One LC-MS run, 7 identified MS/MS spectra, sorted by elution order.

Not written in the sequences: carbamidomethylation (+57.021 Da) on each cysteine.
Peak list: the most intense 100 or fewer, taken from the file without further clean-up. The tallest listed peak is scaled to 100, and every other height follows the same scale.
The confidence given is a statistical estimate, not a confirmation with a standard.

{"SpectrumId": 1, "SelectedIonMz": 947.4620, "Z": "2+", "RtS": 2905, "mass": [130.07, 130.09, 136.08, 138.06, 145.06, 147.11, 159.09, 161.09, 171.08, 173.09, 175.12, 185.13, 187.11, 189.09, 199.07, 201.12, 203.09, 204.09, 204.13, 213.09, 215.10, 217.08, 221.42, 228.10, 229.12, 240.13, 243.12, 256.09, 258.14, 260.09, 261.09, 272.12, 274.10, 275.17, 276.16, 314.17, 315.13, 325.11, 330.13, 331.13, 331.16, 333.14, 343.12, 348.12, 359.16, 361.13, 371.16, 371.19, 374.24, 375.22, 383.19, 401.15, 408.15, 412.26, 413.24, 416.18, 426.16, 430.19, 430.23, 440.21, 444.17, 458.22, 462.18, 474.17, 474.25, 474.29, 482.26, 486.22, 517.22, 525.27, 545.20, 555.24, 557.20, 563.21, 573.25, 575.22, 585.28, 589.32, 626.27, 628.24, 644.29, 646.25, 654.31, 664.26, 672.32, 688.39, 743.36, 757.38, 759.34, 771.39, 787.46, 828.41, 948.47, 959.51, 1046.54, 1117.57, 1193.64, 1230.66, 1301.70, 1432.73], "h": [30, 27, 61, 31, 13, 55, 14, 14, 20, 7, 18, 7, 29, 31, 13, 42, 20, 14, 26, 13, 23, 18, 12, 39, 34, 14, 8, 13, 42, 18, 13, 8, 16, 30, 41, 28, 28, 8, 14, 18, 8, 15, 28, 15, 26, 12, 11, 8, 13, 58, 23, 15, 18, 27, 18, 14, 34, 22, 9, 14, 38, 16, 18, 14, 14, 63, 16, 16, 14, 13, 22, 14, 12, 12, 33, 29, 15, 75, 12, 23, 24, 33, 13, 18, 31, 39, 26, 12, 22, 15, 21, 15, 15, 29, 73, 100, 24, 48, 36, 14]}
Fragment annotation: {"147.11": "y1 +K", "276.16": "y2 +E", "375.22": "y3 +V", "474.29": "y4 +V", "589.32": "y5 +D", "688.39": "y6 +V", "787.46": "y7 +V", "959.51": "y9 +GD", "1046.54": "y10 +S", "1117.57": "y11 +A", "1230.66": "y12 +L", "1301.70": "y13 +A", "1432.73": "y14 +M", "189.09": "b2 +TS", "333.14": "b4 +GS", "462.18": "b5 +E", "664.26": "b7 +MA", "130.09": "y1-NH3", "258.14": "y2-H2O", "171.08": "b2-H2O", "228.10": "b3-H2O", "315.13": "b4-H2O", "444.17": "b5-H2O", "575.22": "b6-H2O", "646.25": "b7-H2O", "759.34": "b8-H2O", "161.09": "a2", "145.06": "int SG", "185.13": "int AL", "187.11": "int DV-CO", "199.07": "int SE-H2O", "201.12": "int VE-CO", "203.09": "int MA", "215.10": "int DV", "217.08": "int SE", "229.12": "int VE", "256.09": "int GSE-H2O", "260.09": "int SGD", "261.09": "int EM", "272.12": "int GDV", "274.10": "int GSE", "314.17": "int DVV", "331.13": "int ASGD", "348.12": "int SEM", "359.16": "int SGDV", "361.13": "int SGSE", "371.19": "int GDVV", "413.24": "int VVDV"}
Sequences that fit:
1. TSGSEMALASGDVVDVVEK (high, 99%)

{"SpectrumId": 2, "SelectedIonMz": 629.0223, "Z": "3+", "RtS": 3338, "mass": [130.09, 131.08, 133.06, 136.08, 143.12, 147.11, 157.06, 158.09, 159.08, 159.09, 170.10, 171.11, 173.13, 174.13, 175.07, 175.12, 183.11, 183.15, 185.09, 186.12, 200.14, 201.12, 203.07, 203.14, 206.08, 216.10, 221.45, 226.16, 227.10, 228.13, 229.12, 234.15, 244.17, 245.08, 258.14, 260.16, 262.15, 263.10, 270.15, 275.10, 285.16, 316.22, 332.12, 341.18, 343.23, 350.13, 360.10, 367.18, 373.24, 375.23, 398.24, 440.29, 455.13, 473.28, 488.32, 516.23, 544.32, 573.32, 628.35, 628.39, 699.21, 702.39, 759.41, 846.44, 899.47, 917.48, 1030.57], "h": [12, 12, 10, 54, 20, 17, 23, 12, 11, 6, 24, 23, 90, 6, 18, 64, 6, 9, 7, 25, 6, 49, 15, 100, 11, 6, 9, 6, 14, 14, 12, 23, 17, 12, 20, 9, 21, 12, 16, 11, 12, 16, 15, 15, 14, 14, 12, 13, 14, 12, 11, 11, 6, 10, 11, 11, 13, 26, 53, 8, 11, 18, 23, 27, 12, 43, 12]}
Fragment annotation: {"175.12": "y1 +R", "473.28": "y4 +NAL", "544.32": "y5 +A", "702.39": "y7 +GT", "759.41": "y8 +G", "846.44": "y9 +S", "917.48": "y10 +A", "1030.57": "y11 +I", "201.12": "b2 +SL", "158.09": "y1-NH3", "899.47": "y10-H2O", "183.11": "b2-H2O", "270.15": "b3-H2O", "341.18": "b4-H2O", "173.13": "a2", "260.16": "a3", "216.10": "int ASG", "228.13": "int AVG", "258.14": "int SAV", "285.16": "int GLN", "398.24": "int GLNL", "174.13": "a2 M+1"}
Sequences that fit:
1. SLSAVGLNLIASGGTANALR (fairly high, 90%)

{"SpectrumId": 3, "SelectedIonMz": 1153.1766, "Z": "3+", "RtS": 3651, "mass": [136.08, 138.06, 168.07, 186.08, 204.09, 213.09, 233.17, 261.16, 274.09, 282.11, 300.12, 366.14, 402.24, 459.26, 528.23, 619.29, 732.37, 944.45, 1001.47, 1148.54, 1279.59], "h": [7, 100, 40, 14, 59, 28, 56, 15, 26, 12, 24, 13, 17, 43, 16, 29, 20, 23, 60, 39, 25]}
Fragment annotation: {"402.24": "y4", "459.26": "y5 +G", "619.29": "y6 +C", "732.37": "y7 +I", "944.45": "y9 +PD", "1001.47": "y10 +G", "1148.54": "y11 +F", "1279.59": "y12 +M", "261.16": "b2 +LF", "233.17": "a2", "213.09": "int PD", "282.11": "int PDS-H2O", "300.12": "int PDS", "528.23": "int PDSLD", "136.08": "Y immonium"}
Sequences that fit:
1. LFPDSLDQTDMHGDSEYNIMFGPDICGPGTK (fairly high, 90%)

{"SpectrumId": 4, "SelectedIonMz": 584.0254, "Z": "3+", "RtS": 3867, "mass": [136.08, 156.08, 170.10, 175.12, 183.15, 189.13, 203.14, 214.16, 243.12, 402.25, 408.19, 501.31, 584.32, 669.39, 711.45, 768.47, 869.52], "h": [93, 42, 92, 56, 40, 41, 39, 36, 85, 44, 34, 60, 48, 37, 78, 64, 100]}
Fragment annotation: {"175.12": "y1 +R", "402.25": "y3 +LN", "501.31": "y4 +V", "711.45": "y6 +PL", "768.47": "y7 +G", "869.52": "y8 +T", "669.39": "b7", "214.16": "a2"}
Sequences that fit:
1. QLGSGLLLVTGPLVLNR (fairly high, 90%)

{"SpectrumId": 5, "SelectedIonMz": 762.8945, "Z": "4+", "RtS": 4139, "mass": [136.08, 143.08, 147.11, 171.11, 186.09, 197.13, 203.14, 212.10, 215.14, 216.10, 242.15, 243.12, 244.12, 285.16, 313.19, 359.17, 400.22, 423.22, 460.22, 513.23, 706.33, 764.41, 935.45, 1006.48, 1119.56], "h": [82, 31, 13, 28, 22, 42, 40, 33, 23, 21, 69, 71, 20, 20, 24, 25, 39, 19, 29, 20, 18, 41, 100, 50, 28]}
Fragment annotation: {"147.11": "y1 +K", "423.22": "y3 +FE", "935.45": "y8", "1006.48": "y9 +A", "1119.56": "y10 +L", "143.08": "b2 +AA", "242.15": "b3 +V", "313.19": "b4 +A", "216.10": "int ASG", "285.16": "int GLN", "513.23": "int PTNEA"}
Sequences that fit:
1. AAVAASGLNTLLEGDGQFTLLAPTNEAFEK (fairly high, 90%)

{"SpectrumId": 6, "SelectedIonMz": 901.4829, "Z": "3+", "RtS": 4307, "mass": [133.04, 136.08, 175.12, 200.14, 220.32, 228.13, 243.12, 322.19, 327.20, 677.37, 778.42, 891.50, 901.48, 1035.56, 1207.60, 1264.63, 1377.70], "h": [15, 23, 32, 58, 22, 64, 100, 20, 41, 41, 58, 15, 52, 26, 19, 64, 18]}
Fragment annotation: {"175.12": "y1 +R", "322.19": "y2 +F", "677.37": "y6", "778.42": "y7 +T", "891.50": "y8 +L", "1035.56": "y10 +GS", "1207.60": "y12 +GD", "1264.63": "y13 +G", "1377.70": "y14 +I", "228.13": "b2 +NL", "327.20": "b3 +V", "200.14": "a2", "901.48": "precursor(3+)", "133.04": "C(cam) immonium"}
Sequences that fit:
1. NLVQLGITNLCVIGGDGSLTGANIFR (fairly high, 90%)

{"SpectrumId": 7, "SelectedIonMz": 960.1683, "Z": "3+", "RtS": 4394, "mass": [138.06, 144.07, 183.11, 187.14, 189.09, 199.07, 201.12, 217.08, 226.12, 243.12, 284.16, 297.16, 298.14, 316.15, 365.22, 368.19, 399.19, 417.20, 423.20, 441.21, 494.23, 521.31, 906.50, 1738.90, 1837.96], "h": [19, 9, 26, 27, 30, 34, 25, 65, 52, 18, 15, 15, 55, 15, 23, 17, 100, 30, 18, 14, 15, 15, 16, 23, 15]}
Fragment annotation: {"365.22": "y3 +FAK", "183.11": "y3(2+)", "521.31": "y5 +GV", "906.50": "y8 +KQE", "1738.90": "y15", "1837.96": "y16 +V", "217.08": "b2 +DT", "316.15": "b3 +V", "417.20": "b4 +T", "201.12": "y2-NH3", "199.07": "b2-H2O", "298.14": "b3-H2O", "399.19": "b4-H2O", "189.09": "a2", "226.12": "int PQ", "297.16": "int PQA", "368.19": "int PQAA"}
Sequences that fit:
1. DTVTISGPQAAVSEFVEQLKQEGVFAK (fairly high, 90%)

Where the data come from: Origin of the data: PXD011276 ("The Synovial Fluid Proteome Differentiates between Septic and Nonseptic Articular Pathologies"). Source organism: Equus caballus. Recorded for this sample: material: synovial fluid; health: healthy; collection: post mortem, abattoir; extract: ProteoMiner low-abundance protein enrichment, on-bead tryptic digest. The sample was digested using trypsin. The measurements were made on Q Exactive.